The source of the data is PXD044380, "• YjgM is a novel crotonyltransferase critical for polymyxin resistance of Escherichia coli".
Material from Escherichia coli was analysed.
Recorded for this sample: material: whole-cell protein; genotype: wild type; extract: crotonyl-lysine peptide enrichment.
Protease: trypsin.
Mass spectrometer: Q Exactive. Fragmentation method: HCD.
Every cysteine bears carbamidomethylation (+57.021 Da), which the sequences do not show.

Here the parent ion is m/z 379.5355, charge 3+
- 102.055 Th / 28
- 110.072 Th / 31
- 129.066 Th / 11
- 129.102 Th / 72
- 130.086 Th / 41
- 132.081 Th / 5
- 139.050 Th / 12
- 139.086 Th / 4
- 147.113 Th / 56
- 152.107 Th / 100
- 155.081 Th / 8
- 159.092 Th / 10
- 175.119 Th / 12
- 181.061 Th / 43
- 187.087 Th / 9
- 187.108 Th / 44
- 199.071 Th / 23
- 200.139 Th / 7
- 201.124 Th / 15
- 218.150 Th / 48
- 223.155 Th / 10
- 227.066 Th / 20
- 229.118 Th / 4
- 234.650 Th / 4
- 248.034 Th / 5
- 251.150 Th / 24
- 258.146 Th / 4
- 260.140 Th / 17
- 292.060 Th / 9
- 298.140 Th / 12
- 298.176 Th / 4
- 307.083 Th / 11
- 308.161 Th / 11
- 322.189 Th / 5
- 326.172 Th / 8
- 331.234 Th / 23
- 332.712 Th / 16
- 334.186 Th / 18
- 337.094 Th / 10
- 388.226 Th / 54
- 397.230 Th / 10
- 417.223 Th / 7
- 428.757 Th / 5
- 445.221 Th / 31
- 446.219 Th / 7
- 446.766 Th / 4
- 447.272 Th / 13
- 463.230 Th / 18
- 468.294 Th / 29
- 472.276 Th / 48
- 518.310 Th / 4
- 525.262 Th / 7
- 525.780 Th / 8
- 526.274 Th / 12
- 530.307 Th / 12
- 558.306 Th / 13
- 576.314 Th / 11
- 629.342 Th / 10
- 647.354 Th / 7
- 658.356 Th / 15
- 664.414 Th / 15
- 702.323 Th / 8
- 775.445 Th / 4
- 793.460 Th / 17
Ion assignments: 147.113 y1 +K, 218.150 y2 +A, 331.234 y3 +L, 468.294 y4 +H, 234.650 y4++, 664.414 y5 +K(cr), 332.712 y5++, 793.460 y6 +E, 397.230 y6++, 446.766 y7++ +V, 129.102 y1-H2O, 130.086 y1-NH3, 200.139 y2-H2O, 201.124 y2-NH3, 775.445 y6-H2O, 388.226 y6-H2O++, 227.066 b2-H2O, 102.055 a1, 322.189 int HLA, 445.221 int EK(cr)H-H2O, 447.272 int K(cr)HL, 463.230 int EK(cr)H, 518.310 int K(cr)HLA, 576.314 int EK(cr)HL, 110.072 imm H
Peptide candidates:
1) EDVEK(cr)HLAK (prob. 99%)
Modified residues: crotonylation on K5
Mass error: -2.3 ppm
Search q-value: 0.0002
Protein: Dihydrolipoyllysine-residue succinyltransferase component of 2-oxoglutarate dehydrogenase complex (sucB, P0AFG7)
Protein positions: 144-152
Organism: Escherichia coli
Residues whose order the peaks leave open: E1-D2